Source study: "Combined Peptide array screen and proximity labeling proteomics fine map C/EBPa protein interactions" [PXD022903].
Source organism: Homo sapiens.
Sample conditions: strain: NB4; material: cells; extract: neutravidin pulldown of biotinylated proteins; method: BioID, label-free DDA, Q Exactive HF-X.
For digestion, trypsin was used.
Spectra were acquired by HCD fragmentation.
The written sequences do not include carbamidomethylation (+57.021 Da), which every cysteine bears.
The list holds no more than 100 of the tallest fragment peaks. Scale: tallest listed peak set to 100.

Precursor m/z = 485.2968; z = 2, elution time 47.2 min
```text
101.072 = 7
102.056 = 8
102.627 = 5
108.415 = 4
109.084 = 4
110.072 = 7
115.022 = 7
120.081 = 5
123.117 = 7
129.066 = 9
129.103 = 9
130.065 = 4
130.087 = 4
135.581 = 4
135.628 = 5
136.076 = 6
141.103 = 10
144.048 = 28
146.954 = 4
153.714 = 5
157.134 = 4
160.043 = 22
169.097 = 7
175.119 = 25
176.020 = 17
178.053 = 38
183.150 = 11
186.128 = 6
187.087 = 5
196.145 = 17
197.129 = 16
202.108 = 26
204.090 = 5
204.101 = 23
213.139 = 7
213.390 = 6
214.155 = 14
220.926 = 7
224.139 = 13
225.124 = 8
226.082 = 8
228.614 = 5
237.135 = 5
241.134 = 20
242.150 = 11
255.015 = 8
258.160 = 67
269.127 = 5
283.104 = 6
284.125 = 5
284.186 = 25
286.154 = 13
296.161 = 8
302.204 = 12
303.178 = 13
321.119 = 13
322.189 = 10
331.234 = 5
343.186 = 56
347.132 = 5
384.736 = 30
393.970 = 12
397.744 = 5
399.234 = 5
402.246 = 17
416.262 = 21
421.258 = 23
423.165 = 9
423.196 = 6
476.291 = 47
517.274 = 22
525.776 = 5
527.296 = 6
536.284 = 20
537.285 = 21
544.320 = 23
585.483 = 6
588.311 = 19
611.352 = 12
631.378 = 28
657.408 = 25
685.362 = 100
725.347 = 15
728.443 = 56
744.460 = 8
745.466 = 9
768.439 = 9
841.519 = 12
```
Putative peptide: QLALQLQR
Match probability: 99%
PTMs: none
Elemental formula: C42H76N14O12
Calculated mass: 968.5767 Da
Intensity explained: 24%
Cleavages seen: 7 of 7
Protein: E3 ubiquitin-protein ligase RNF169 (RNF169, Q8NCN4)
Location: 671-678
Peaks accounted for: 728.44 -> y6; 476.29 -> p-H2O²⁺; 175.12 -> y1; 657.41 -> y5; 544.32 -> y4; 416.26 -> y3; 214.16 -> a2; 303.18 -> y2; 224.14 -> b2-H2O; 286.15 -> y2-NH3; 841.52 -> y7; 242.15 -> b2; 296.16 -> b3-NH3; 225.12 -> b2-NH3; 101.07 -> a1; 527.30 -> y4-NH3; 399.23 -> y3-NH3